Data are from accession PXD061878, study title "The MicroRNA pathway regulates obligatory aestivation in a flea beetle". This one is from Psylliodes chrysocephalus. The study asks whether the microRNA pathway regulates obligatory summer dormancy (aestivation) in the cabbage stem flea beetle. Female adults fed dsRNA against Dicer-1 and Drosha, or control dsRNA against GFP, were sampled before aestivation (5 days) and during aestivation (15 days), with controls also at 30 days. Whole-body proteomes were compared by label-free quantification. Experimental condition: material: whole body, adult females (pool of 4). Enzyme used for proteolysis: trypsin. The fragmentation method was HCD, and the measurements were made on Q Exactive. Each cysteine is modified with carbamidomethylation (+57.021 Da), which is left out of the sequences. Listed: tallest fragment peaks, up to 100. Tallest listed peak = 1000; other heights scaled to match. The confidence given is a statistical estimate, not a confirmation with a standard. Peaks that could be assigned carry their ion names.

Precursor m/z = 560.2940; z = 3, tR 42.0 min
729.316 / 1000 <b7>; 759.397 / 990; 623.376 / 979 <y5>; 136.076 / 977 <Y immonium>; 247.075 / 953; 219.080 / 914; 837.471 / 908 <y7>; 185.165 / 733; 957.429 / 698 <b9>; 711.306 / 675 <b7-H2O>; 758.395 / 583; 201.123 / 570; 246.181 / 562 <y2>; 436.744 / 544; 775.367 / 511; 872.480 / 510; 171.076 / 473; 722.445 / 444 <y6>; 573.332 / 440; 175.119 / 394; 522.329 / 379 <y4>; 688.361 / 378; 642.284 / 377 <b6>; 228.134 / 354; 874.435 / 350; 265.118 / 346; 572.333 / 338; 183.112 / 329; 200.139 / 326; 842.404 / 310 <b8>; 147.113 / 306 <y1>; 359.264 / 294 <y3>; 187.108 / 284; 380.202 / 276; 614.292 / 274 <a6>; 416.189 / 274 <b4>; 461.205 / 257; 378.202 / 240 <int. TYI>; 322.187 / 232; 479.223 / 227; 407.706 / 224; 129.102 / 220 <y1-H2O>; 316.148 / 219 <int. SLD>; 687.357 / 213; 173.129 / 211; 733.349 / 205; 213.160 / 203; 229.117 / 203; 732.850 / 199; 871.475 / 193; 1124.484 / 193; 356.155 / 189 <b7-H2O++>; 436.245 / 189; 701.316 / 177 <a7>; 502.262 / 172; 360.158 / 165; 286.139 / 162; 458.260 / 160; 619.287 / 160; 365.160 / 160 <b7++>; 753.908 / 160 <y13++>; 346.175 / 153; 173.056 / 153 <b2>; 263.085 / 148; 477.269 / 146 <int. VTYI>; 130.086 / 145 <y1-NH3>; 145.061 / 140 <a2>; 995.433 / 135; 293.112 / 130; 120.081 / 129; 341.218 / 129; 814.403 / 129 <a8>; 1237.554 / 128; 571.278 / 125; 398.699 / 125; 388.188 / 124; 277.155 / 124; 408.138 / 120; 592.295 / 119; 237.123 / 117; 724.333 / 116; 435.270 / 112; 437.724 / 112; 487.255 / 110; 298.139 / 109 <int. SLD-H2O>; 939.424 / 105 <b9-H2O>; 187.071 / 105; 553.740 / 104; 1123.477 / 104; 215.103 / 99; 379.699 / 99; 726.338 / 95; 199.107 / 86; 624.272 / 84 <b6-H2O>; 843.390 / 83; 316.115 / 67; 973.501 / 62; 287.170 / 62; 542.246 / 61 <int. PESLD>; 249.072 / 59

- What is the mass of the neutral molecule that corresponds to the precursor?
  Applying (m/z − 1.00728) × 3 yields 1677.860 Da.

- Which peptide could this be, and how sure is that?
  DGSRPESLDVTYIVK
Probability: 0.99